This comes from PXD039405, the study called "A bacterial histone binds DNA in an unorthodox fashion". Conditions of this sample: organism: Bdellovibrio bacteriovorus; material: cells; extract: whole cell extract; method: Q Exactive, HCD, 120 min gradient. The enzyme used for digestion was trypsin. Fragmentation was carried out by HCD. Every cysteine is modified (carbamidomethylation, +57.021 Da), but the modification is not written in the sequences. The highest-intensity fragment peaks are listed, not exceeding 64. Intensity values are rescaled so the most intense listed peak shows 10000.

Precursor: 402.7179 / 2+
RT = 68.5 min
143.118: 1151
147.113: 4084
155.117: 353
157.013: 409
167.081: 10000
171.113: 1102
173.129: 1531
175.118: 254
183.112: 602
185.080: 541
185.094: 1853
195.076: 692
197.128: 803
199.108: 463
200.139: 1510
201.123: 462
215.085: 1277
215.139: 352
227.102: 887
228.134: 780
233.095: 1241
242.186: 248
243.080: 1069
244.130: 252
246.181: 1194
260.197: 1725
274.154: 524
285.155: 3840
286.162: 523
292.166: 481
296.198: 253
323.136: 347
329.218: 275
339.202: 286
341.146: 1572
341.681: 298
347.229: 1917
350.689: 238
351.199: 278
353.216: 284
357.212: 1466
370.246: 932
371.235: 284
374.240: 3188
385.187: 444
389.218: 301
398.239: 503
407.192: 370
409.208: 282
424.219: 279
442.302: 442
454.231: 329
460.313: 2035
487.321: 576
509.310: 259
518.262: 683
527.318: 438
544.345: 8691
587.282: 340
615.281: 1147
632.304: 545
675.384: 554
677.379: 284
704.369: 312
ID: EMGLNIK, probability 0.99
Formula: C34H61N9O11S; Monoisotopic mass: 803.4211 Da; Error: +0.2 ppm; Intensity explained: 39%; Bond coverage: 6 of 6; Observed mass: 803.421 Da
Interpreted peaks:
147.11  y1
260.20  y2
374.24  y3
487.32  y4
544.35  y5
675.38  y6
242.19  y2-H2O
357.21  y3-NH3
527.32  y5-NH3
243.08  b2-H2O
233.10  a2
285.16  internal GLN
398.24  internal GLNI
Probable second peptide in the scan: KYPENILTVK [z=3] - y2 246.18, b2 292.17, y3 347.23, b3 389.22, y4 460.31, b4 518.26, b5 632.30